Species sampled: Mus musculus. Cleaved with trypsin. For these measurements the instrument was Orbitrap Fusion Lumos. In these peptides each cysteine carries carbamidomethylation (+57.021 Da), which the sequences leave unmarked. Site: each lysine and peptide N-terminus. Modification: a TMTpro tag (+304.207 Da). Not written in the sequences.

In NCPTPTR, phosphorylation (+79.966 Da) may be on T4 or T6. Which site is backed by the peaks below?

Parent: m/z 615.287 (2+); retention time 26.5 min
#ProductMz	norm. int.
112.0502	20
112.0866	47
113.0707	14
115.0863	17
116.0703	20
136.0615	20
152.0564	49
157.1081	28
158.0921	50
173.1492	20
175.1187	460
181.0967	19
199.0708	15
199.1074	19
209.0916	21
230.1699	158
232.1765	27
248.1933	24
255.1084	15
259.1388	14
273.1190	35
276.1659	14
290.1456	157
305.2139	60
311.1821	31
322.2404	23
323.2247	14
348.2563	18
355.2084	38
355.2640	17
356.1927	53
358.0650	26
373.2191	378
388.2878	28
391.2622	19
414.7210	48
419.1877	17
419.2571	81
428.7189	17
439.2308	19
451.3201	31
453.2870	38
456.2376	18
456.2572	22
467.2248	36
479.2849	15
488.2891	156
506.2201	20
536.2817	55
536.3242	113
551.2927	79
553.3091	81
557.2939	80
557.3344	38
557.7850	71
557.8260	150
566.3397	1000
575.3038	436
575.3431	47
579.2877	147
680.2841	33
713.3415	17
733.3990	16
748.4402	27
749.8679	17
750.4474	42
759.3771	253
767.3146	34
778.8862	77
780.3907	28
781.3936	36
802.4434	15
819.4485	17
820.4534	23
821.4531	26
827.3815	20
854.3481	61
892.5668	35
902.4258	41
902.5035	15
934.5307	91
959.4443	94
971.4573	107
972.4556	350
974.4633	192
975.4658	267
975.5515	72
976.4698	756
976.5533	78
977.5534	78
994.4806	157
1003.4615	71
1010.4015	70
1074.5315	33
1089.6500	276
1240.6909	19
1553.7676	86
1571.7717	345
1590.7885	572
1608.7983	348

The modification must be on T4, not on T6, to fit y2 at 276.1659 and y3 at 373.2191. The peptide is NCPT(ph)PTR; the site is T4.

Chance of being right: 0.99
Assigned peaks:
y1: 175.1187
y3: 373.2191
b4-H3PO4: 759.3771
b2: 579.2877
y5-H3PO4: 553.3091
b1: 419.2571
a2: 551.2927
cleaved tag: 305.2139
y3-NH3: 356.1927
y1-NH3: 158.0921
imm(R-NH3): 112.0866
y3-H2O: 355.2084
y1-H2O: 157.1081
y4-H3PO4: 456.2572
a1: 391.2622
y6-H3PO4: 713.3415
y2-NH3: 259.1388
y2: 276.1659